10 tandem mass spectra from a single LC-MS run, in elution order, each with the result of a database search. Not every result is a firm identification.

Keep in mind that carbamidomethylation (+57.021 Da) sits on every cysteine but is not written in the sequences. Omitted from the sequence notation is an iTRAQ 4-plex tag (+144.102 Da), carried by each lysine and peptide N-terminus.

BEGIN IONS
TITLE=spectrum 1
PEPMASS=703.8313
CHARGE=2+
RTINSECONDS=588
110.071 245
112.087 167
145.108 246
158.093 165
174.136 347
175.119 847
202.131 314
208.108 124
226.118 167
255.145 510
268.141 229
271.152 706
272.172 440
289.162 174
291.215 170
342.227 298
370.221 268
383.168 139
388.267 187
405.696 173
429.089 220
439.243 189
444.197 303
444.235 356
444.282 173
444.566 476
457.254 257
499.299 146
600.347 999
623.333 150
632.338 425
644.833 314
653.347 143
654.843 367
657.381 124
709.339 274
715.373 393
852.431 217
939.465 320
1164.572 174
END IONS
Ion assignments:
- 175.12: y1+
- 272.17: y2+
- 499.30: y4+
- 600.35: y5+
- 715.37: y6+
- 852.43: y7+
- 939.47: y8+
- 202.13: b1+
- 158.09: y1-NH3+
- 255.15: y2-NH3+
- 271.15: b2-H3PO4+
- 370.22: b3-H3PO4+
- 457.25: b4-H3PO4+
- 709.34: b6-H3PO4+
- 405.70: b7-H3PO4++
- 174.14: a1+
- 654.84: p-H3PO4++
- 226.12: int. QP
- 110.07: Imm-H
- 112.09: Imm-R-NH3
- 145.11: intact tag
Proposed sequence: GS[+79.9663]VSHDTVQPR
Match probability: 0.95
Backbone bonds with an ion: 8 of 10
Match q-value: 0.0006
Protein's organism: Homo sapiens

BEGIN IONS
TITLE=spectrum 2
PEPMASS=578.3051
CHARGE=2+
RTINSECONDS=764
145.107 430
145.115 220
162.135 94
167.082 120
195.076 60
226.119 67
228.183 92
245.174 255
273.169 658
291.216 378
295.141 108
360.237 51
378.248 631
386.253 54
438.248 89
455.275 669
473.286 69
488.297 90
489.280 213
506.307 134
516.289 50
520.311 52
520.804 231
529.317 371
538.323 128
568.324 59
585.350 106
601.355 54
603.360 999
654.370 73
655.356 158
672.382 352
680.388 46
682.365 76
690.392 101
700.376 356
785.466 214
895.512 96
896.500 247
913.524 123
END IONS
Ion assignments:
- 291.22: y1+
- 378.25: y2+
- 506.31: y3+
- 603.36: y4+
- 273.17: b1+
- 386.25: b2+
- 360.24: y2-H2O+
- 488.30: y3-H2O+
- 489.28: y3-NH3+
- 585.35: y4-H2O+
- 672.38: y5-H3PO4+
- 785.47: y6-H3PO4+
- 455.28: b3-H3PO4+
- 680.39: b5-H3PO4+
- 245.17: a1+
- 529.32: p-H3PO4++
- 226.12: int. PQ
Proposed sequence: QLS[+79.9663]PQSK
Match probability: 0.99
Backbone bonds with an ion: 6 of 6
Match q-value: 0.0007
Protein's organism: Homo sapiens

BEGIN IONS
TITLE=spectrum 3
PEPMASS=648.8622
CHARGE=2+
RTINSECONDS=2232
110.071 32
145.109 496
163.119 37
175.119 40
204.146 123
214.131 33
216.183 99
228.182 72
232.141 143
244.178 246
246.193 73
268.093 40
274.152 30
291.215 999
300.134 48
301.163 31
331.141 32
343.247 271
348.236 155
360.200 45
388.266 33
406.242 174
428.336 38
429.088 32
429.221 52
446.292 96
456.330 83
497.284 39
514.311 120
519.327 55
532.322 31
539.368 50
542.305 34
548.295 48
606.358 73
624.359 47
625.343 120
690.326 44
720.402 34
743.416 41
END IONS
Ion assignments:
- 291.22: y1+
- 348.24: y2+
- 532.32: y4+
- 244.18: b1+
- 343.25: b2+
- 456.33: b3+
- 514.31: y4-H2O+
- 743.42: y6-H3PO4+
- 539.37: b4-H3PO4+
- 216.18: a1+
- 428.34: a3+
- 145.11: intact tag
Proposed sequence: VVIT[+79.9663]QSPGK
Match probability: 0.70
Lower-ranked matches: VVITQS[+79.9663]PGK - 0.30

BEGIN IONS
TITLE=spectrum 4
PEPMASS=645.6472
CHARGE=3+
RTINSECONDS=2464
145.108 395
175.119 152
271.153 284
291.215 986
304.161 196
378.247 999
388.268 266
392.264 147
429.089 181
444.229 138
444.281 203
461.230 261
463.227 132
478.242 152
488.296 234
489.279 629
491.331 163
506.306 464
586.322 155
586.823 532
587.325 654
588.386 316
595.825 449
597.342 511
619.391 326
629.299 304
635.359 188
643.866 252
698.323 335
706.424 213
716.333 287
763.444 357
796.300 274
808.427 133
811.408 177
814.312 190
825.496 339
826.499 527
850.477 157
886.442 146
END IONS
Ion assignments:
- 291.22: y1+
- 378.25: y2+
- 506.31: y3+
- 619.39: y4+
- 706.42: y5+
- 763.44: y6+
- 850.48: y7+
- 814.31: b6+
- 488.30: y3-H2O+
- 489.28: y3-NH3+
- 595.83: y11-H2O++
- 811.41: y15-H3PO4++
- 629.30: b5-H3PO4+
- 716.33: b6-H3PO4+
- 796.30: b6-H2O+
- 886.44: b8-H3PO4+
- 145.11: intact tag
Proposed sequence: AQS[+79.9663]TDSLGTSGSLQSK
Match probability: 0.50
Lower-ranked matches: AQST[+79.9663]DSLGTSGSLQSK - 0.45
Protein's organism: Homo sapiens

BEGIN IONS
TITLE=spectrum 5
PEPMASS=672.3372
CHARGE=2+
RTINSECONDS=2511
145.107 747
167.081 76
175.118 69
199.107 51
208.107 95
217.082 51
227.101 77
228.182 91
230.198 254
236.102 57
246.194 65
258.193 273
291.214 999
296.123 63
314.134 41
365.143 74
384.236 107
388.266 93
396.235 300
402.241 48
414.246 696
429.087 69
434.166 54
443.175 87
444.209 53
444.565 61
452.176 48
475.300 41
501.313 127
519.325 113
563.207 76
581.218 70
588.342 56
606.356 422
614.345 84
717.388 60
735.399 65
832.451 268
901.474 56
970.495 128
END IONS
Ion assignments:
- 291.21: y1+
- 519.33: y3+
- 606.36: y4+
- 735.40: y5+
- 832.45: y6+
- 258.19: b1+
- 501.31: y3-H2O+
- 588.34: y4-H2O+
- 717.39: y5-H2O+
- 901.47: y7-H3PO4+
- 414.25: b3-H3PO4+
- 230.20: a1+
- 199.11: int. PE-CO
- 217.08: int. ES
- 227.10: int. PE
- 296.12: int. PES-H2O
- 314.13: int. PES
- 443.18: int. PESE
Proposed sequence: LSS[+79.9663]PESEVK
Match probability: 0.95
Backbone bonds with an ion: 6 of 8
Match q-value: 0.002
Protein's organism: Homo sapiens

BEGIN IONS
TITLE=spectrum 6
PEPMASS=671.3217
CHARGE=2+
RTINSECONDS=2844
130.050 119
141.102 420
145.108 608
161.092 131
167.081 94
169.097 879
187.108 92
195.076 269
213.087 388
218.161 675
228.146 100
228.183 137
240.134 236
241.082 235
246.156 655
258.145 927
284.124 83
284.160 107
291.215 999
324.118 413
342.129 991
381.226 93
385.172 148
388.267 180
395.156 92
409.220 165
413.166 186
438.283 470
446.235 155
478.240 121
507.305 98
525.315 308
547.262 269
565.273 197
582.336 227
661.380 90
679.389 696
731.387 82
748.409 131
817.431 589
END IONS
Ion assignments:
- 291.22: y1+
- 438.28: y2+
- 525.32: y3+
- 582.34: y4+
- 679.39: y5+
- 246.16: b1+
- 409.22: b2+
- 507.31: y3-H2O+
- 661.38: y5-H2O+
- 748.41: y6-H3PO4+
- 478.24: b3-H2O+
- 565.27: b4-H3PO4+
- 218.16: a1+
- 381.23: a2+
- 145.11: intact tag
Proposed sequence: TYSS[+79.9663]PGSFK
Match probability: 0.75
Lower-ranked matches: TYS[+79.9663]SPGSFK - 0.25
Protein's organism: Homo sapiens

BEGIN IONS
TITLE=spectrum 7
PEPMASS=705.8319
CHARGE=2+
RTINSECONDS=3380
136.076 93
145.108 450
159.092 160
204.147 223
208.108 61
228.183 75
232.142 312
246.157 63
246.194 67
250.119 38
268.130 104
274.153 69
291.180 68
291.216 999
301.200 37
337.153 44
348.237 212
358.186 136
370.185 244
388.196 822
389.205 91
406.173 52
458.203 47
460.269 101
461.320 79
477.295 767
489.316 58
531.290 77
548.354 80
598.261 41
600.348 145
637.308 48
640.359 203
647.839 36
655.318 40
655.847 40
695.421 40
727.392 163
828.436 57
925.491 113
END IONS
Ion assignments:
- 291.22: y1+
- 477.30: y2+
- 640.36: y3+
- 727.39: y4+
- 828.44: y5+
- 925.49: y6+
- 232.14: b1+
- 460.27: y2-NH3+
- 388.20: b3-H3PO4+
- 204.15: a1+
- 291.18: a2+
- 136.08: Imm-Y
- 159.09: Imm-W
- 145.11: intact tag
Proposed sequence: SSS[+79.9663]PTSYWK
Match probability: 0.85
Lower-ranked matches: SS[+79.9663]SPTSYWK - 0.15
Backbone bonds with an ion: 7 of 8
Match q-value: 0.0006
Protein's organism: Homo sapiens

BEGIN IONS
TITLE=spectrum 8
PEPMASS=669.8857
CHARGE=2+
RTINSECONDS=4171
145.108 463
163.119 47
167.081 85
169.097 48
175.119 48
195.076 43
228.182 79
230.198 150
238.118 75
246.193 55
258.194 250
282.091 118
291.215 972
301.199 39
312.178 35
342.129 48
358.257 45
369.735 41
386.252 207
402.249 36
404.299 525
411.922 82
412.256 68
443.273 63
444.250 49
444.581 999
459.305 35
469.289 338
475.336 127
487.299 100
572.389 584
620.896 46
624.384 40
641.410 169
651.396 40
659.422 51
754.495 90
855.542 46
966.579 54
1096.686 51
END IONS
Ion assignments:
- 291.22: y1+
- 404.30: y2+
- 475.34: y3+
- 572.39: y4+
- 258.19: b1+
- 386.25: b2+
- 487.30: b3+
- 641.41: y5-H3PO4+
- 754.50: y6-H3PO4+
- 855.54: y7-H3PO4+
- 469.29: b3-H2O+
- 230.20: a1+
- 358.26: a2+
- 459.31: a3+
- 620.90: p-H3PO4++
- 169.10: int. PA
- 145.11: intact tag
Proposed sequence: LQTLS[+79.9663]PALK
Match probability: 0.95
Backbone bonds with an ion: 7 of 8
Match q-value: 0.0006
Protein's organism: Homo sapiens

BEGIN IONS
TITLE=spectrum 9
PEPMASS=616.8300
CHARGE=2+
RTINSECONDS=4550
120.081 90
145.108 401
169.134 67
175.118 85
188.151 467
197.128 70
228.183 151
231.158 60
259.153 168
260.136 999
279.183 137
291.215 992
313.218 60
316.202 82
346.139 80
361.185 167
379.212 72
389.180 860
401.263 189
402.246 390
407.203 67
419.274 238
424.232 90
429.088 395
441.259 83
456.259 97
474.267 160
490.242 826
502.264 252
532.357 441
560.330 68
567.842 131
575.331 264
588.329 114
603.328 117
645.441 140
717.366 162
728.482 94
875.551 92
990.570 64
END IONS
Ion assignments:
- 291.22: y1+
- 419.27: y2+
- 532.36: y3+
- 645.44: y4+
- 260.14: b1+
- 407.20: b2+
- 401.26: y2-H2O+
- 402.25: y2-NH3+
- 728.48: y5-H3PO4+
- 875.55: y6-H3PO4+
- 490.24: b3-H3PO4+
- 603.33: b4-H3PO4+
- 379.21: a2+
- 567.84: p-H3PO4++
- 120.08: Imm-F
- 145.11: intact tag
Proposed sequence: DFT[+79.9663]ILQK
Match probability: 0.99
Backbone bonds with an ion: 6 of 6
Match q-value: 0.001
Protein's organism: Homo sapiens

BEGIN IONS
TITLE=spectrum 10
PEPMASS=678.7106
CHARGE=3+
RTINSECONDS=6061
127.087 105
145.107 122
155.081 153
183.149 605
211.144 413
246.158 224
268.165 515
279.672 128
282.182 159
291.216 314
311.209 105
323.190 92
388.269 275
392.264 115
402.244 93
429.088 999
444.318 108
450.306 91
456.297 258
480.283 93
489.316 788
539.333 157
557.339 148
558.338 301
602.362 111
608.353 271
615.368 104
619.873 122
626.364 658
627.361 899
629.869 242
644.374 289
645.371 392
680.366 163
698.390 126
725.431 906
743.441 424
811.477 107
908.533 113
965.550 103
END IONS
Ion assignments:
- 291.22: y1+
- 392.26: y2+
- 489.32: y3+
- 246.16: b1+
- 456.30: b3+
- 557.34: b4+
- 644.37: b5+
- 743.44: b6+
- 558.34: y4-H3PO4+
- 279.67: y4-H3PO4++
- 645.37: y5-H3PO4+
- 323.19: y5-H3PO4++
- 539.33: b4-H2O+
- 626.36: b5-H2O+
- 725.43: b6-H2O+
- 127.09: int. GP-CO
- 155.08: int. GP
- 183.15: int. PI-CO
- 211.14: int. PI
- 268.17: int. PLG
- 282.18: int. PLA
Proposed sequence: TPITSVPLGPLASS[+79.9663]PTK
Match probability: 0.98
Backbone bonds with an ion: 8 of 16
Protein's organism: Homo sapiens

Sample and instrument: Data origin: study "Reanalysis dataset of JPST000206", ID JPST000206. Material from Homo sapiens was analysed. Quantitative phosphoproteomics comparing a metastatic clone of the colorectal cancer cell line HCT116 with its non-metastatic parent clone. Sample conditions: strain: HCT116; material: cells; extract: IMAC phosphopeptide enrichment; itraq mix: metastatic clone (116, 117) and non-metastatic parent clone (114, 115). The peptides result from digestion with trypsin. Recorded on LTQ Orbitrap Velos.